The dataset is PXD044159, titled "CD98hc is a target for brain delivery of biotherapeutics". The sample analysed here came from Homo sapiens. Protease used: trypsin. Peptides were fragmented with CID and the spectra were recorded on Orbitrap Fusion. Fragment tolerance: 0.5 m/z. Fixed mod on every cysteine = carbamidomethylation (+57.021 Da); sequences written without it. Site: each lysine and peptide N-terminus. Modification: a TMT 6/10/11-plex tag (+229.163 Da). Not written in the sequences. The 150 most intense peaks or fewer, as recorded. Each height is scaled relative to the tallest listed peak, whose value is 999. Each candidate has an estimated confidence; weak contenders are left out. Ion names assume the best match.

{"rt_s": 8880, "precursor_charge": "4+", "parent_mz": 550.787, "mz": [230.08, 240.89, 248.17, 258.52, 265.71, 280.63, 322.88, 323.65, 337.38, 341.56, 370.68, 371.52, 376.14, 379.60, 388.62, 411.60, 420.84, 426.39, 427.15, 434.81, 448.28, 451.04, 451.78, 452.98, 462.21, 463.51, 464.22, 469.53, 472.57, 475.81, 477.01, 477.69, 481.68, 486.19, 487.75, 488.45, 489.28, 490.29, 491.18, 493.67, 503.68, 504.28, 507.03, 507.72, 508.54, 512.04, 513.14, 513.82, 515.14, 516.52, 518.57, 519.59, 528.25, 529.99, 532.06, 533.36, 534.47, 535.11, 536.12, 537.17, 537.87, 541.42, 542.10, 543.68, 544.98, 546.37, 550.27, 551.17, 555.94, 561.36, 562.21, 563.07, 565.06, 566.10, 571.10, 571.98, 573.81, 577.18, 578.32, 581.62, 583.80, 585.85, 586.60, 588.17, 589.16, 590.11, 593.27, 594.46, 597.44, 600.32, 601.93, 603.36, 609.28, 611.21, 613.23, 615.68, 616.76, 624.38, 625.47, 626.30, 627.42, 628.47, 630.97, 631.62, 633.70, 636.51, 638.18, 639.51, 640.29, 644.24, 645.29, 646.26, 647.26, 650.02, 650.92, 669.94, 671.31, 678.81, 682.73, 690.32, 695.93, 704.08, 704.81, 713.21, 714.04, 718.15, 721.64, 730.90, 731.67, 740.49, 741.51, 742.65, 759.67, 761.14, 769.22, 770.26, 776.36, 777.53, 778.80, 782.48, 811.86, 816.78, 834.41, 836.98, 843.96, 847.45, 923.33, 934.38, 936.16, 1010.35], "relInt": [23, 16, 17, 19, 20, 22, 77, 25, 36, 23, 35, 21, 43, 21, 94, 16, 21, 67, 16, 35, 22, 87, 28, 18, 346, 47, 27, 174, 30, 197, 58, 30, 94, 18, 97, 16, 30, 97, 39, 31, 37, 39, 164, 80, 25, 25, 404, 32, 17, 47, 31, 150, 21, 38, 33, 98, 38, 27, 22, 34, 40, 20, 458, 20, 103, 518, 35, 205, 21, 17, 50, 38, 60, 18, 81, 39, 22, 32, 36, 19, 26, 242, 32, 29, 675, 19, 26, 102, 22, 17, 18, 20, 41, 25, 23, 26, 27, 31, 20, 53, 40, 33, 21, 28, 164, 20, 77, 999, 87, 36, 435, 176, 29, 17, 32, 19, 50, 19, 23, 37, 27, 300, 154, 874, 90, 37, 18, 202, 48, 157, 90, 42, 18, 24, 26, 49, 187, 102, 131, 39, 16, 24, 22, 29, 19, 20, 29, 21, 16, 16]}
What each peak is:
489.28	y2 +IK
740.49	y4 +NH
451.04	y5 2+ +C
589.16	y7 2+ +YI
639.51	y8 2+ +T
713.21	y9 2+ +F
475.81	y9 3+
519.59	y10 3+ +M
645.29	b4
776.36	b5 +M
462.21	b6 2+ +F
513.14	b7 2+ +T
594.46	b8 2+ +Y
730.90	b10 2+ +IC
704.08	y9-H2O 2+
778.80	y10 2+ or b11-H2O 2+
546.37	precursor-H2O 4+
646.26	b4 isotope
741.51	y4 isotope
777.53	b5 isotope
Possible peptides: {"SAQEMFTYICNHIK": "99%"}
Mods: only the fixed ones
Chemical formula: C92[13C]8H156N22[15N]2O27S2
Calculated mass: 2199.1222 Da
Intensity explained: 51%
Cleavages seen: 8 of 13
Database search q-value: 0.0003